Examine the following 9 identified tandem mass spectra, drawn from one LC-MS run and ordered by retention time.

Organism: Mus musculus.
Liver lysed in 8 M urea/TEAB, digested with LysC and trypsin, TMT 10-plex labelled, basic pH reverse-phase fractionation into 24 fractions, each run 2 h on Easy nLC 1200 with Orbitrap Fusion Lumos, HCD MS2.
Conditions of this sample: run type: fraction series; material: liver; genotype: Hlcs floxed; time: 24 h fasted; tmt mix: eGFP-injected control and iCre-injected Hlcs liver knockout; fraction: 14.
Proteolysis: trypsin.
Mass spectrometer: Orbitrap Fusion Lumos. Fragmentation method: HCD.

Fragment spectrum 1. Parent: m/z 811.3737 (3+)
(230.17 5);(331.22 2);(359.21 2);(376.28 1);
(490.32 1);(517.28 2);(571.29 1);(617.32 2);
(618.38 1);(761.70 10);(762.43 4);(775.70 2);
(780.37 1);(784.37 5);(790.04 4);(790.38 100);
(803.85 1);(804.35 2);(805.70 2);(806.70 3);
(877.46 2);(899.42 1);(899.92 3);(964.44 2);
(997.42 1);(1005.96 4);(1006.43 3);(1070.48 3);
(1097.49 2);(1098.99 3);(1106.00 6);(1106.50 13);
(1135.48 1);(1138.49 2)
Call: [+229.1629]-EM[+15.9949]ESC[+57.0215]TSEAERDGSGANK[+229.1629], 90%
Modified residues: a TMT 6/10/11-plex tag on the N-terminus, oxidation on M2, carbamidomethylation on C5 and a TMT 6/10/11-plex tag on K18; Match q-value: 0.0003; Residues whose order the peaks leave open: M2-E3, S4-E8, A9-E10, G13-S14, G15-A16
Assignments: cleaved tag (230.17), precursor-CH4SO+++ (790.04), y6 (762.43), b7-CH4SO (1006.43), a1 (331.22), b1 (359.21), y7 (877.46), y8++ (517.28), y10++ (617.32), precursor-NH3+++ (805.70), y4 (618.38), b8-CH4SO (1135.48), y15++ (899.42), y1 (376.28), y2 (490.32), b3-CH4SO (571.29)

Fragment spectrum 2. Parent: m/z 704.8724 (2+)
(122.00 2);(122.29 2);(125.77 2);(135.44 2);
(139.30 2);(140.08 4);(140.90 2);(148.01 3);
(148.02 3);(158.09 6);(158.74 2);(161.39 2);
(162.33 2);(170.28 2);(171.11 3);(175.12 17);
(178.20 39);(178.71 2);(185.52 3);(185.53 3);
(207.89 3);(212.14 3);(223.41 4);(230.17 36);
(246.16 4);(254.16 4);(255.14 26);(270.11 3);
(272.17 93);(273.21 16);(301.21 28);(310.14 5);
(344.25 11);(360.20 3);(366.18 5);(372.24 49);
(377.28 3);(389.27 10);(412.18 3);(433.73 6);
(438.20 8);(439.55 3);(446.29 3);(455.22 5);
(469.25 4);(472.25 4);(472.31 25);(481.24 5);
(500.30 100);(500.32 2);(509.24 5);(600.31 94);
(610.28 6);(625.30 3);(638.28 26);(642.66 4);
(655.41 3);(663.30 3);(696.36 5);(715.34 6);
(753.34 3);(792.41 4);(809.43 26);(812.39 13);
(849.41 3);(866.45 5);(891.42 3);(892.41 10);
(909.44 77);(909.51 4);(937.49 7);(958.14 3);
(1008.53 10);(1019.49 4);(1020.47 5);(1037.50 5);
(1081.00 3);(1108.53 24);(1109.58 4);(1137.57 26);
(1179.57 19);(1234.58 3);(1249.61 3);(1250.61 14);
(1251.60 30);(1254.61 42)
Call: [+229.1629]-AAQPPDGAAEPR, 99%
Modified residues: a TMT 6/10/11-plex tag on the N-terminus; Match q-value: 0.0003; Residues whose order the peaks leave open: none
Assignments: b3 (500.30), y6 (600.31), y2 (272.17), y9 (909.44), b2 (372.24), cleaved tag (230.17), b1 (301.21), y2-NH3 (255.14), b6 (809.43), b10 (1137.57), a3 (472.31), y11 (1108.53), y1 (175.12), a1 (273.21), y8 (812.39), a2 (344.25), b9 (1008.53), y9-NH3 (892.41), internal QPPD (438.20), b8 (937.49), y7 (715.34), y1-NH3 (158.09), b7 (866.45), y10-NH3 (1020.47), y10 (1037.50), y9++ (455.22), internal PPD (310.14), internal PPDGAA (509.24), precursor-NH3++ (696.36), a10 (1109.58), y2-H2O (254.16), y4 (472.25), y10-H2O (1019.49), b6-NH3 (792.41), internal PDGAA (412.18), y9-H2O (891.42), internal PDG (270.11)

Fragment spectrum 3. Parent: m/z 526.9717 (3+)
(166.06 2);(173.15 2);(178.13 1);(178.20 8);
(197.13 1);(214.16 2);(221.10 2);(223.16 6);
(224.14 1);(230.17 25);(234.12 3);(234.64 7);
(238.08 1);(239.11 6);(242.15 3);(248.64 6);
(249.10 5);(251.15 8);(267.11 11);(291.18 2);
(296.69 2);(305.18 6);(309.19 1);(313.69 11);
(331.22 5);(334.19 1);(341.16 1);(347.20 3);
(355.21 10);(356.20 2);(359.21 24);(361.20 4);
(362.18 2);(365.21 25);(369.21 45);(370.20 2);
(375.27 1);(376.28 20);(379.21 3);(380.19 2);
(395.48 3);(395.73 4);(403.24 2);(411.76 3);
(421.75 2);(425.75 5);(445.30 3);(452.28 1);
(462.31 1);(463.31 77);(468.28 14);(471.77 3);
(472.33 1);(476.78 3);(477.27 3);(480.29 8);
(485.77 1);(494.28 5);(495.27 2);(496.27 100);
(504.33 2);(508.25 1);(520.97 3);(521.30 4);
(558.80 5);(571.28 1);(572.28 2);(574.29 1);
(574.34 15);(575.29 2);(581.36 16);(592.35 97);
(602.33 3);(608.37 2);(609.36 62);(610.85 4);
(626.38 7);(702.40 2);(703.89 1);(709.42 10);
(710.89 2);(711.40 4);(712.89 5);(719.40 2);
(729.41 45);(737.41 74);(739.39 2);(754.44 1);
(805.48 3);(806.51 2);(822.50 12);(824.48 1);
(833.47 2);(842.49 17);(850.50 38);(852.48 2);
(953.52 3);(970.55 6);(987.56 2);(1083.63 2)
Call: [+229.1629]-EHIQLHESK[+229.1629], 99%
Modified residues: a TMT 6/10/11-plex tag on the N-terminus and a TMT 6/10/11-plex tag on K9; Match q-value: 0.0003; Residues whose order the peaks leave open: none
Assignments: b2 (496.27), y3 (592.35), y2 (463.31), b4 (737.41), b3 (609.36), y4 (729.41), b4++ (369.21), b5 (850.50), y4++ (365.21), cleaved tag (230.17), b1 (359.21), y1 (376.28), y5 (842.49), a3 (581.36), y3-H2O (574.34), a2 (468.28), a5 (822.50), internal HE (267.11), a4 (709.42), internal HI (251.15), y2-H2O++ (223.16), b2++ (248.64), y6 (970.55), internal HE-CO (239.11), b3++ (305.18), b6++ (494.28), a1 (331.22), b7++ (558.80), b5++ (425.75), internal HE-H2O (249.10), y4-H2O (711.40), precursor-NH3+++ (521.30), y8++ (610.85), y8-NH3++ (602.33), internal HIQ (379.21), y6-NH3++ (477.27), y6-NH3 (953.52), internal IQ (242.15), y2-H2O (445.30), precursor-H2O+++ (520.97), y6-H2O++ (476.78), internal LHE (380.19), y5++ (421.75), internal LHE-H2O (362.18), y4-H2O++ (356.20), b5-NH3 (833.47), internal IQ-CO (214.16), y7 (1083.63), b4-H2O (719.40), b6 (987.56), internal QLHE (508.25), y5-H2O (824.48)

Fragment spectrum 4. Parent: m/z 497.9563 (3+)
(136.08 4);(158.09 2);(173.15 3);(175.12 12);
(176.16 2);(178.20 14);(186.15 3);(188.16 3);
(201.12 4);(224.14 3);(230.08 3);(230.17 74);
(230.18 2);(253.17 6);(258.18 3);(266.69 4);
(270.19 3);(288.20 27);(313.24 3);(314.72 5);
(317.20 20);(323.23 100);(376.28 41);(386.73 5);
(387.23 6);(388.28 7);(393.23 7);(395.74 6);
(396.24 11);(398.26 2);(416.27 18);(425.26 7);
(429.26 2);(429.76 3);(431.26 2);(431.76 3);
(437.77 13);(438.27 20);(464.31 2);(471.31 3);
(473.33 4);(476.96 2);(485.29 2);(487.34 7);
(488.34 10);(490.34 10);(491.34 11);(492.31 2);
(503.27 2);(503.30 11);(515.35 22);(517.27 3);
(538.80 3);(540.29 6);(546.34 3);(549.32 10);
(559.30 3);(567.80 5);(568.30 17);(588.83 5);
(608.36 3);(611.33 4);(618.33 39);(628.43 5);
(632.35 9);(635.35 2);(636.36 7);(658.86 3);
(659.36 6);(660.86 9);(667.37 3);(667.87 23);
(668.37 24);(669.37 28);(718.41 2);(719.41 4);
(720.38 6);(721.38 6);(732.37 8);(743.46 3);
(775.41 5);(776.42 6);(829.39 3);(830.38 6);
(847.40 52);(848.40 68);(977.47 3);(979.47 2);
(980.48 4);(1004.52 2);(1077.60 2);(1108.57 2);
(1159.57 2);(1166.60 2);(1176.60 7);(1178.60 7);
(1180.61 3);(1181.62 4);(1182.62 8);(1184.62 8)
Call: [+229.1629]-SVSDNDIRK[+229.1629], 99%
Modified residues: a TMT 6/10/11-plex tag on the N-terminus and a TMT 6/10/11-plex tag on K9; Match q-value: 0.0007; Residues whose order the peaks leave open: none
Assignments: y3++ (323.23), cleaved tag (230.17), b6 (847.40), y1 (376.28), b4 (618.33), y2-NH3 (515.35), b1 (317.20), b2 (416.27), y5++ (437.77), b3 (503.30), b5 (732.37), a2 (388.28), b6-NH3 (830.38), y3-NH3 (628.43), y3-NH3++ (314.72), y2++ (266.69), y4-NH3 (743.46), y2-NH3++ (258.18), y7++ (538.80), b6-H2O (829.39), y5-NH3++ (429.26), b3-H2O (485.29), b2-H2O (398.26)

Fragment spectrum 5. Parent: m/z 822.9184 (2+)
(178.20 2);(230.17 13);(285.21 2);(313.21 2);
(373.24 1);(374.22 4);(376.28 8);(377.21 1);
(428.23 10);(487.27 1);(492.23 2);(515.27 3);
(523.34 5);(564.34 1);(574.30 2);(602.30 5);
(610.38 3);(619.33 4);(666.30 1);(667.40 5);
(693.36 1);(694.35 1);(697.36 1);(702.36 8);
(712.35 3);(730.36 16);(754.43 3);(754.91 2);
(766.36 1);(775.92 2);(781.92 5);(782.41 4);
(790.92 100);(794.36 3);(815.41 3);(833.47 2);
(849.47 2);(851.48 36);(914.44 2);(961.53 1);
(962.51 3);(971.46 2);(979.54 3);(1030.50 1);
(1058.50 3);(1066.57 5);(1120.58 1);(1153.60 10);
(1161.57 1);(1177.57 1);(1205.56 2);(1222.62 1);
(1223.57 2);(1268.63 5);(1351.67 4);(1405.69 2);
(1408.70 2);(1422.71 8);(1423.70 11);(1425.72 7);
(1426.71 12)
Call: [+229.1629]-M[+15.9949]DSSQPSGSFK[+229.1629], 99%
Modified residues: a TMT 6/10/11-plex tag on the N-terminus, oxidation on M1 and a TMT 6/10/11-plex tag on K11; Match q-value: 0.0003; Residues whose order the peaks leave open: none
Assignments: precursor-CH4SO++ (790.92), y6 (851.48), b5-CH4SO (730.36), cleaved tag (230.17), b2-CH4SO (428.23), y9 (1153.60), y1 (376.28), y4 (667.40), b4-CH4SO (602.30), y8 (1066.57), y2 (523.34), y10 (1268.63), y5 (754.43), b5 (794.36), y7 (979.54), y3 (610.38), b3-CH4SO (515.27), b9-CH4SO (1058.50), y7-NH3 (962.51), b7-CH4SO (914.44), b10-CH4SO (1205.56), b8-CH4SO (971.46), y6-H2O (833.47), b2 (492.23), y7-H2O (961.53), a5 (766.36), b4 (666.30), b1 (377.21)

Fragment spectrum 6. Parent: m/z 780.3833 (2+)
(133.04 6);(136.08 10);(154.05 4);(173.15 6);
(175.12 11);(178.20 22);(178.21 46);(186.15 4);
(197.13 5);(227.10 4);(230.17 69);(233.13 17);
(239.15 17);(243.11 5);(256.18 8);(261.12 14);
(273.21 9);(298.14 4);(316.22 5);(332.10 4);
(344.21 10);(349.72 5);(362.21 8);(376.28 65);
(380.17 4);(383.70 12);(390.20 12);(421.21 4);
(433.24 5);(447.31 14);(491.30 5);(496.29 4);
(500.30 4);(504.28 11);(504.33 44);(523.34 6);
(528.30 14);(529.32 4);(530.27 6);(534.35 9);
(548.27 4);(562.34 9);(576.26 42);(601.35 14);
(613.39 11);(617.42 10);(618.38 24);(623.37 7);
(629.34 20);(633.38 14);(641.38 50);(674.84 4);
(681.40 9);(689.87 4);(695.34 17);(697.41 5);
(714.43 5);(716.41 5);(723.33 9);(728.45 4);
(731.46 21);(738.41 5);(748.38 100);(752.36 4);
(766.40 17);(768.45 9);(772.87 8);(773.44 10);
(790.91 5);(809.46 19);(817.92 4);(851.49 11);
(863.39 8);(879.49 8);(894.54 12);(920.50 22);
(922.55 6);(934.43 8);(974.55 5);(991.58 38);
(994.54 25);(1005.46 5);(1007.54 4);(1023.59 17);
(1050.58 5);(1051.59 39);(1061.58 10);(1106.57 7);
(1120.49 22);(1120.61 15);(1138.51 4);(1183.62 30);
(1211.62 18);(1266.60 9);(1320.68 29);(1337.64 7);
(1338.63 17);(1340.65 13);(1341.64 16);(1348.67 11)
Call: [+229.1629]-C[+57.0215]ADFGM[+15.9949]AADK[+229.1629], 90%
Modified residues: a TMT 6/10/11-plex tag on the N-terminus, carbamidomethylation on C1, oxidation on M6 and a TMT 6/10/11-plex tag on K10; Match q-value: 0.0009; Residues whose order the peaks leave open: A2-D3, G5-M6
Assignments: precursor-CH4SO++ (748.38), cleaved tag (230.17), y1 (376.28), b3 (576.26), b9-CH4SO (1120.49), y7-CH4SO (920.50), a4 (695.34), y4 (633.38), b1 (390.20), y6-CH4SO (773.44), y3 (562.34), b4 (723.33), a1 (362.21), b6-CH4SO (863.39), b7-CH4SO (934.43), y9-CH4SO (1106.57), imm. C(cam) (133.04), y2 (491.30), b8-CH4SO (1005.46), a2 (433.24), y5-CH4SO (716.41), a3 (548.27)

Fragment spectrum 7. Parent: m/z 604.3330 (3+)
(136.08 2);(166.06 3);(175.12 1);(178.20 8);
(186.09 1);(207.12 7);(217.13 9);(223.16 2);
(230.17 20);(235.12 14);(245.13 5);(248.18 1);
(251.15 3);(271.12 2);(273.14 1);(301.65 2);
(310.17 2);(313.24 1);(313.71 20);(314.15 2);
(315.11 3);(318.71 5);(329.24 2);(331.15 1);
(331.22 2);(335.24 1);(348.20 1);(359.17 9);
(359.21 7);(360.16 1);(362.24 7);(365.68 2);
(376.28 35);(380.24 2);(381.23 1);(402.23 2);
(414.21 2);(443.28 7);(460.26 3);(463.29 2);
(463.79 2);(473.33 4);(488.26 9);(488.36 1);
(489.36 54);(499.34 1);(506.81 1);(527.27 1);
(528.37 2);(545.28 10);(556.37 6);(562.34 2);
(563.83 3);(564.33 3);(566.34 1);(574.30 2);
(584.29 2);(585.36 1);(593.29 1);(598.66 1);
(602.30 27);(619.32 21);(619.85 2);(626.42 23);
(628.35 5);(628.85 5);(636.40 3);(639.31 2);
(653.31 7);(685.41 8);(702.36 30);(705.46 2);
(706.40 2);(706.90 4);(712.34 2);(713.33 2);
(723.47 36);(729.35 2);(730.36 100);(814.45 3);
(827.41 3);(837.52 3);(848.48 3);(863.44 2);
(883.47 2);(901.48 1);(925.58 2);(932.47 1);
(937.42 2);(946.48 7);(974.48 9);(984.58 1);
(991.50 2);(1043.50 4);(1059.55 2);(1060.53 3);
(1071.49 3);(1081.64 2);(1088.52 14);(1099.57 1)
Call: [+229.1629]-EEGGQPFNPHLK[+229.1629], 99%
Modified residues: a TMT 6/10/11-plex tag on the N-terminus and a TMT 6/10/11-plex tag on K12; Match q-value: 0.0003; Residues whose order the peaks leave open: none
Assignments: b5 (730.36), y2 (489.36), y4 (723.47), y1 (376.28), a5 (702.36), b4 (602.30), y3 (626.42), y3++ (313.71), cleaved tag (230.17), internal PH (235.12), b8 (1088.52), b3 (545.28), b7 (974.48), b2 (488.26), internal PF-CO (217.13), internal PFN (359.17), y4++ (362.24), b10-NH3++ (653.31), b1 (359.21), a7 (946.48), internal PH-CO (207.12), internal PF (245.13), a8 (1060.53), b6 (827.41), b8-NH3 (1071.49), y5 (837.52), a2 (460.26), internal HL (251.15), b5-NH3 (713.33), a4 (574.30), internal HL-CO (223.16), a1 (331.22), y7 (1081.64), y4-H2O (705.46), b4-H2O (584.29), b5-H2O (712.34), y6 (984.58), internal GQ (186.09), internal PHL (348.20), b3-H2O (527.27), precursor-NH3+++ (598.66)

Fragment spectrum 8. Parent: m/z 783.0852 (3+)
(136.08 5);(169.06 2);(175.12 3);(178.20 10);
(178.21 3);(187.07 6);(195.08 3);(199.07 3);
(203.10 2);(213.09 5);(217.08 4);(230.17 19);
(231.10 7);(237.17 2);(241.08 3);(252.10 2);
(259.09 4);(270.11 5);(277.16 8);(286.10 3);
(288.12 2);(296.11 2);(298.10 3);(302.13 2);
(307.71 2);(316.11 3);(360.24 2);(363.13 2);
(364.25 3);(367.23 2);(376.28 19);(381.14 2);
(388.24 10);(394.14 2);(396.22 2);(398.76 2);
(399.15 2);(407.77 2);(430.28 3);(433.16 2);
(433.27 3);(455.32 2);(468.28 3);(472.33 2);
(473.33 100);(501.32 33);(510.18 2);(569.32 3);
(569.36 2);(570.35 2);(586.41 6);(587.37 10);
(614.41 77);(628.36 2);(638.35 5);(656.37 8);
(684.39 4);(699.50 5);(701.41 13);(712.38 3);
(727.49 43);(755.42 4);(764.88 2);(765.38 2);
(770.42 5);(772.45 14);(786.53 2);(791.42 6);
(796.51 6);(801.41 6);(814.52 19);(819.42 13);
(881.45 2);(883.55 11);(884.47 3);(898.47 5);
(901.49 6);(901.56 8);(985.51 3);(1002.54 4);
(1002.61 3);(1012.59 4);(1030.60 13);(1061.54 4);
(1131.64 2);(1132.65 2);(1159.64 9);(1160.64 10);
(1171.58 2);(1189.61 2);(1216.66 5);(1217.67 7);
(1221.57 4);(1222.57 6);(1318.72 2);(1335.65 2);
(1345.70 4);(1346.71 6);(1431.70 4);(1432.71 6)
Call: [+229.1629]-GTILISSEEGETEANNPK[+229.1629], 99%
Modified residues: a TMT 6/10/11-plex tag on the N-terminus and a TMT 6/10/11-plex tag on K18; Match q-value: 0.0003; Residues whose order the peaks leave open: G1-T2
Assignments: y2 (473.33), b4 (614.41), b5 (727.49), b3 (501.32), b6 (814.52), y1 (376.28), cleaved tag (230.17), y5 (772.45), b8 (1030.60), y4 (701.41), b7-H2O (883.55), y3 (587.37), b2 (388.24), b9 M+1 (1160.64), b9 (1159.64), b7 (901.56), internal ET (231.10), b10 M+1 (1217.67), b11 M+1 (1346.71), a4 (586.41), y6 (901.49), internal EG (187.07), b6-H2O (796.51), a5 (699.50), b10 (1216.66), internal ET-H2O (213.09), internal GET-H2O (270.11), b11 (1345.70), y4-NH3 (684.39), b8-H2O (1012.59), y7 (1002.54), y5-NH3 (755.42), internal SE (217.08), internal EE (259.09), internal EEG-H2O (298.10), internal SE-H2O (199.07), internal EE-H2O (241.08), y6-NH3 (884.47), a8 (1002.61), internal EEG (316.11), y7-NH3 (985.51), a2 (360.24), internal ET-CO (203.10), a9 M+1 (1132.65), internal GET (288.12), y9-NH3 (1171.58), internal EG-H2O (169.06), internal TEA (302.13), y3-H2O (569.36), y2++ (237.17), a6 (786.53), a9 (1131.64), y3-NH3 (570.35), internal SSEE (433.16), y2-H2O (455.32)
Likely also present: [+229.1629]-HTTSYPPLC[+57.0215]YQNPEAALR (3+, m/z 783.06): y1 (175.12), y4 (430.28), b2 (468.28), b3 (569.32), y6 (656.37), y7 (770.42), b5 (819.42), y8 (898.47), y9 (1061.54), y10 (1221.57), y12 (1431.70)

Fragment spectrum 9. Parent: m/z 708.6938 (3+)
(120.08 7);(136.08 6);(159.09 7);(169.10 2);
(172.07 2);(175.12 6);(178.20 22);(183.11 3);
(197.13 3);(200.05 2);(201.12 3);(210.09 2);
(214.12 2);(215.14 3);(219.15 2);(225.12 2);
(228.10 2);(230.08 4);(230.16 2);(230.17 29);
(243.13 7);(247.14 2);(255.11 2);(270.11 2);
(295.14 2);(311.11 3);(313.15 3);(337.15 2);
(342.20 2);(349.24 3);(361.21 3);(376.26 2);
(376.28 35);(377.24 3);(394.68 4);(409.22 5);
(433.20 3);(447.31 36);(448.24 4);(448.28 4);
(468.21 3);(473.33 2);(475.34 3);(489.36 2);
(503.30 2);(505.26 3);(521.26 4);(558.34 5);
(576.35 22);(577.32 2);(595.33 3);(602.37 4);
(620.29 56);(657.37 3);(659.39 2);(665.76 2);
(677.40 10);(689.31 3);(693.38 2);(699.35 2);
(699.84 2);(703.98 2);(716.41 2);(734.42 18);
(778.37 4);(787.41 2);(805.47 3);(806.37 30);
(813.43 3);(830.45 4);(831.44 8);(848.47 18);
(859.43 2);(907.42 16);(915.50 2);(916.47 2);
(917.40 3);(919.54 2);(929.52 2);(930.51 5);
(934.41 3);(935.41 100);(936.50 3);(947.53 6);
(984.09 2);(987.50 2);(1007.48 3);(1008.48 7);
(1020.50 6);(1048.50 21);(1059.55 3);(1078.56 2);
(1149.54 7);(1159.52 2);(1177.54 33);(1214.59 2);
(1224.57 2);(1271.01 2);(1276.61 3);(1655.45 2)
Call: [+229.1629]-MSGDWELEVNGTEAK[+229.1629], 99%
Modified residues: a TMT 6/10/11-plex tag on the N-terminus and a TMT 6/10/11-plex tag on K15; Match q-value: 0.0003; Residues whose order the peaks leave open: none
Assignments: b6 (935.41), b4 (620.29), y2 (447.31), y1 (376.28), b8 (1177.54), b5 (806.37), cleaved tag (230.17), y3 (576.35), b7 (1048.50), y5 (734.42), y6 (848.47), a6 (907.42), y4 (677.40), y6-NH3 (831.44), internal EL (243.13), imm. W (159.09), a8 (1149.54), a7 (1020.50), y7 (947.53), y7-NH3 (930.51), y3-H2O (558.34), a5 (778.37), b2 (448.24), y6-H2O (830.45), internal EL-CO (215.14), b9 (1276.61), b6-H2O (917.40), b1 (361.21), y8-NH3 (1059.55), b3 (505.26), b8-H2O (1159.52), y5-H2O (716.41), y7-H2O (929.52), y4-H2O (659.39), internal EL-H2O (225.12), internal LEV (342.20), internal VN (214.12), internal NG (172.07)